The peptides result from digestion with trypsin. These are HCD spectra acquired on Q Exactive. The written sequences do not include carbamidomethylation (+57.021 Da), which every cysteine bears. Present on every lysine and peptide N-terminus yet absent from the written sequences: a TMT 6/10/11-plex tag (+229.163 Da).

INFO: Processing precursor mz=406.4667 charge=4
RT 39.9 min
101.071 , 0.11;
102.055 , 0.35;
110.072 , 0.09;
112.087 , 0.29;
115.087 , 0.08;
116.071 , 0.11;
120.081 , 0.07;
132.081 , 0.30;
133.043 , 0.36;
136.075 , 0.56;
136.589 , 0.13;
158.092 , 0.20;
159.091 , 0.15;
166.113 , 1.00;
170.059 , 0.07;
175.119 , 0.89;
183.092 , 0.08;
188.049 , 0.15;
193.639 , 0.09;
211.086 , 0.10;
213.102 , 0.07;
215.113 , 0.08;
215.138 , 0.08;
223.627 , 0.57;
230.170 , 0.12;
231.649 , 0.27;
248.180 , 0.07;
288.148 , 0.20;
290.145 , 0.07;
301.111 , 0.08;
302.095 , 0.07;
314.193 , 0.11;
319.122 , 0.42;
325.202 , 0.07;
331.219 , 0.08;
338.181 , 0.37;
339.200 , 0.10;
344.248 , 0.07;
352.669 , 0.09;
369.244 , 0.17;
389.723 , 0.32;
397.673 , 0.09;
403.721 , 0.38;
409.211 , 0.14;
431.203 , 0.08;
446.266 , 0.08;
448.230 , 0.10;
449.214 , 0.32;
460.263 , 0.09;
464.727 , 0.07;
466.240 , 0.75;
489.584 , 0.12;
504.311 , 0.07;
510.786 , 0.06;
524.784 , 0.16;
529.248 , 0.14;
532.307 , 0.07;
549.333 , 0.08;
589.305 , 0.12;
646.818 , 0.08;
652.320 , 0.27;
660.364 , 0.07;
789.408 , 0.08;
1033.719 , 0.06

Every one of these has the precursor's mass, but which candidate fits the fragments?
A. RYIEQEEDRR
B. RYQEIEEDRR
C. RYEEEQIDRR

RYQEIEEDRR, listed as B. Matched ions (b and y): 12 for A, 15 for B and 8 for C.

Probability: 99%
Assignments:
101.071: immonium Q
102.055: immonium E
112.087: immonium R-NH3
136.075: immonium Y
158.092: y1-NH3
166.113: y2^2
175.119: y1
193.639: b1^2
215.113: y3-NH3^2
223.627: y3^2
230.170: tag ion
288.148: y4^2
314.193: y2-NH3
331.219: y2
339.200: b3^2
352.669: y5^2
403.721: b4^2
409.211: y6^2
460.263: b5^2
464.727: y7-H2O^2
524.784: b6^2
529.248: y8-NH3^2
532.307: b2-NH3
549.333: b2
589.305: b7^2
646.818: b8^2
660.364: b3-NH3
789.408: b4-NH3